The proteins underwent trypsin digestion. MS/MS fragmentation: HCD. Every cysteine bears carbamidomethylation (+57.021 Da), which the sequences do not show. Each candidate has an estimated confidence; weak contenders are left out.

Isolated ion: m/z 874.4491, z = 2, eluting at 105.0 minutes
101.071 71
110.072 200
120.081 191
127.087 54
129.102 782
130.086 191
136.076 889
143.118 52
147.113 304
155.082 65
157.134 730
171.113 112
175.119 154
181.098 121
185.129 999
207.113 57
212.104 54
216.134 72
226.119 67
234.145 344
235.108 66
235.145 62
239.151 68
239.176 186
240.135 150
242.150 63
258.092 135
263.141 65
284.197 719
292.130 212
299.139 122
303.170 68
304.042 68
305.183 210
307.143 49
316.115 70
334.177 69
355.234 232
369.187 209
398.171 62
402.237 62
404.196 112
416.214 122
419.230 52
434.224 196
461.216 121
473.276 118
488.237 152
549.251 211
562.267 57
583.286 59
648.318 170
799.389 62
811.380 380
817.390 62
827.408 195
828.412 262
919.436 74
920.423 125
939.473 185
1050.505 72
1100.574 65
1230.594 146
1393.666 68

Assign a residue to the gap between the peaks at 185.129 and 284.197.
Spacing 99.068 -> valine (V), residue mass 99.068.

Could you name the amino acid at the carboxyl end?
K (lysine).

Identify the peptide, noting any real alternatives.
ALVAYYQKYVDEASK, probability 99%

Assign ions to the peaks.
{"185.129": "b2", "136.076": "imm Y", "129.102": "y1-H2O", "157.134": "a2", "284.197": "b3", "811.380": "y7", "234.145": "y2", "147.113": "y1", "355.234": "b4", "292.130": "int. YQ", "549.251": "y5", "305.183": "y3", "434.224": "y4", "130.086": "y1-NH3", "939.473": "y8", "648.318": "y6", "1230.594": "y10", "416.214": "y4-H2O", "171.113": "int. VA", "1050.505": "y9-NH3", "216.134": "y2-H2O", "101.071": "imm Q", "316.115": "int. DEA", "334.177": "int. VAY", "1393.666": "y11", "235.108": "int. AY", "1100.574": "b9", "263.141": "int. YV", "398.171": "int. AYY", "235.145": "int. YV-CO", "583.286": "int. YYQK", "207.113": "int. AY-CO", "143.118": "int. VA-CO"}